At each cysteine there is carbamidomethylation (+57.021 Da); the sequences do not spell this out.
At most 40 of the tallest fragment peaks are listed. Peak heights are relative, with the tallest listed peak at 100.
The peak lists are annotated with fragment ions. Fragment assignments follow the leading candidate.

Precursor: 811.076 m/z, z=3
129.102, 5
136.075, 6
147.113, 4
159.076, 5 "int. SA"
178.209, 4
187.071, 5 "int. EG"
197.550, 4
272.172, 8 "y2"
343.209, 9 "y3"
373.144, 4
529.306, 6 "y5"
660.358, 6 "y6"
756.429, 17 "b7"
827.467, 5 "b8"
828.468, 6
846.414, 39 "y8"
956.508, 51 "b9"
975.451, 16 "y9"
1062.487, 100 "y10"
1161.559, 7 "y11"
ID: KQLESAVAEISNVSEGEMSVAPR, probability 0.99
Modifications: none | Theoretical neutral mass: 2430.2061 Da | Neutral mass: 2430.206 Da

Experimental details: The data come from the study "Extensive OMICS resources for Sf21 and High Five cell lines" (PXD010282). Organisms in this study: Spodoptera frugiperda and Trichoplusia ni. Recorded for this sample: strain: High Five; material: cells; extract: tryptic peptides, high pH reversed-phase prefractionated; method: MaxQuant Andromeda peak list, HCD FTMS. The peptides come from proteins digested with trypsin. Multiply charged fragments may be listed at their singly charged m/z, since the data were charge-deconvoluted.